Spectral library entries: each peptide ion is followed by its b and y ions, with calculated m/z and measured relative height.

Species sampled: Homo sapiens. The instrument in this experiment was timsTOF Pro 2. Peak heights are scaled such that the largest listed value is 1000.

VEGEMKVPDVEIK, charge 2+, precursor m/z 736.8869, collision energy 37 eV
260.20:122 "y2";
286.14:800 "b3";
415.18:256 "b4";
488.31:122 "y4";
546.22:511 "b5";
603.33:300 "y5";
674.32:700 "b6";
700.39:667 "y6";
773.39:1000 "b7";
799.46:556 "y7";
870.44:622 "b8";
927.55:500 "y8";
985.47:256 "b9";
1058.59:589 "y9";
1084.53:233 "b10";
1187.63:222 "y10";
1213.58:111 "b11";
1244.66:278 "y11";
1326.66:378 "b12"

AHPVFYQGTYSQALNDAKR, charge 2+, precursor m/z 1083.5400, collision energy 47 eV
306.16:1000 "b3";
374.25:204 "y3";
405.22:537 "b4";
552.29:444 "b5";
787.44:426 "y7";
915.50:407 "y8";
1001.48:796 "b9";
1002.53:426 "y9";
1251.58:426 "b11";
1266.64:463 "y11";
1323.67:704 "y12";
1379.64:704 "b12";
1451.72:370 "y13";
1563.76:1000 "b14";
1614.79:204 "y14"

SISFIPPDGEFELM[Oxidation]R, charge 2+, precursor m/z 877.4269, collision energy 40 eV
288.16:276 "b3";
435.22:942 "b4";
548.31:368 "b5";
711.35:333 "y5";
1012.44:368 "y8";
1043.50:310 "b10";
1206.55:1000 "y10";
1466.70:586 "y12"

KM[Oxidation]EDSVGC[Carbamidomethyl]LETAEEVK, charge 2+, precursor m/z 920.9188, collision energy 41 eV
276.14:1000 "b2";
375.22:255 "y3";
504.27:182 "y4";
676.35:218 "y6";
706.31:455 "b6";
805.39:854 "y7";
918.48:655 "y8";
923.36:600 "b8";
1135.53:491 "y10";
1234.60:582 "y11";
1321.63:818 "y12";
1337.57:491 "b12";
1595.66:854 "b14"

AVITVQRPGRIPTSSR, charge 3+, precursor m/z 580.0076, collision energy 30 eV
284.20:442 "b3";
385.24:130 "b4";
485.78:377 "y9++";
539.83:1000 "b10++";
547.28:597 "y5";
563.83:624 "y10++";
660.37:130 "y6";
677.39:649 "y12++";
727.91:130 "y13++";
768.47:364 "b7";
782.45:831 "b15++";
784.46:143 "y14++";
833.99:299 "y15++";
865.53:480 "b8"

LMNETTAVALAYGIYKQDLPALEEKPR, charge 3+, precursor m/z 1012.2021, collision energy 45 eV
272.17:1000 "y2";
359.17:195 "b3";
400.27:230 "y3";
488.22:442 "b4";
526.81:265 "y9++";
658.35:115 "y5";
690.31:646 "b6";
761.35:212 "b7";
842.47:89 "y7";
850.47:106 "y14++";
870.46:195 "b16++";
939.53:106 "y8";
960.51:478 "y16++";
996.03:115 "y17++";
1044.54:628 "b10";
1052.58:734 "y18++";
1052.61:97 "y9";
1088.09:363 "y19++";
1137.63:203 "y20++";
1173.15:177 "y21++";
1223.67:319 "y22++";
1274.19:460 "y23++";
1295.70:97 "y11";
1338.72:460 "y24++";
1395.74:186 "y25++";
1461.26:540 "y26++"